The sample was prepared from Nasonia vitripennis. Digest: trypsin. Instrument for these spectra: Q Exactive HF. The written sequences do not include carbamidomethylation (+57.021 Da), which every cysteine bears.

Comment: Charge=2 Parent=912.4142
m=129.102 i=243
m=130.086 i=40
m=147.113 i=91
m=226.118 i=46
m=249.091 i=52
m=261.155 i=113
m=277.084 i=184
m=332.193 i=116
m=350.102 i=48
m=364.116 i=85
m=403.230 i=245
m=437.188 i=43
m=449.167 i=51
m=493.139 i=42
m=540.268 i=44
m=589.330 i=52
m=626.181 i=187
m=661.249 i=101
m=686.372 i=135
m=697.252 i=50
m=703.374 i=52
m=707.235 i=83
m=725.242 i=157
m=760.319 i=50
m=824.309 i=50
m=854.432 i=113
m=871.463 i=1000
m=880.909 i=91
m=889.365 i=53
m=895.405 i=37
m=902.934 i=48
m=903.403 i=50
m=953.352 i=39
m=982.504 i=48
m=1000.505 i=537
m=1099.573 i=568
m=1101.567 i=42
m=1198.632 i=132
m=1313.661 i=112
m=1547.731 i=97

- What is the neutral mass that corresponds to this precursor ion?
  1822.814 Da, obtained as 2 × (m/z − 1.00728).

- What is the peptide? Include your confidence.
  M(ox)ESM(ox)DVVEPANSVAANK
Chance of being right: 0.99

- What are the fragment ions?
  [(129.102, "y1-H2O"), (130.086, "y1-NH3"), (147.113, "y1"), (249.091, "a2"), (261.155, "y2"), (277.084, "b2"), (332.193, "y3"), (350.102, "int. SM(ox)D"), (364.116, "b3"), (403.230, "y4"), (449.167, "int. SM(ox)DV"), (493.139, "b4-H2O"), (589.330, "y6"), (626.181, "b5"), (661.249, "b6-CH4SO"), (697.252, "a6"), (703.374, "y7"), (707.235, "b6-H2O"), (725.242, "b6"), (760.319, "b7-CH4SO"), (824.309, "b7"), (854.432, "y9-NH3"), (871.463, "y9"), (889.365, "b8-CH4SO"), (903.403, "parent-H2O++"), (953.352, "b8"), (982.504, "y10-H2O"), (1000.505, "y10"), (1099.573, "y11"), (1198.632, "y12"), (1313.661, "y13"), (1547.731, "y15")]

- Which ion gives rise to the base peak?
  The peak at m/z 871.463 comes from y9, that is, the last 9 residues (PANSVAANK), charge 1+.

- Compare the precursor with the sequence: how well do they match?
  Calculated m/z: 912.4111; error: +3.4 ppm.